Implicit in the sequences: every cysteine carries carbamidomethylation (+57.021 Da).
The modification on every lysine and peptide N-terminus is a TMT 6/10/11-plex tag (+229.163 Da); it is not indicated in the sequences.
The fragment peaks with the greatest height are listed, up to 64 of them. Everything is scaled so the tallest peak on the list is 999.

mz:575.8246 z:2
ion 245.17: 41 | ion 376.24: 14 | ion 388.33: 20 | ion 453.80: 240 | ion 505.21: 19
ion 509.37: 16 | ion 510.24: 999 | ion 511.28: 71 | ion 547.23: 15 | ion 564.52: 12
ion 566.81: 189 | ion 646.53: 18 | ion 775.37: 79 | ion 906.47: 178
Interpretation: SMVVEMLL
Posterior probability: 0.99
Modifications: only the fixed ones
Monoisotopic mass: 1149.6340 Da
Precursor mass error: +0.5 ppm
Explained intensity: 26%
Backbone bonds with an ion: 2 of 7
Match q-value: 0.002
From protein: Ubiquitinconjugating enzyme subfamily protein (PAPYR_6789, A0ABQ8UK41)
Residues: 313-320
Species: Paratrimastix pyriformis
Measured neutral mass: 1149.635 Da
Stretches of unproven order: S1-E5
Assignments: 245.17 (y2) | 376.24 (y3) | 566.81 (precursor-H2O 2+) | 775.37 (b5) | 906.47 (b6)

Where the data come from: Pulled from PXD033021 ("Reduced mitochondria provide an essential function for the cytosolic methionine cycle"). In terms of species, the sample is from Paratrimastix pyriformis. The sample: material: cells; tmt channels: differential centrifugation subcellular fractions (LOPIT). Peptides were generated by digestion with trypsin. Measured on Orbitrap Fusion (CID). MS2 resolution: low (0.5 m/z tolerance).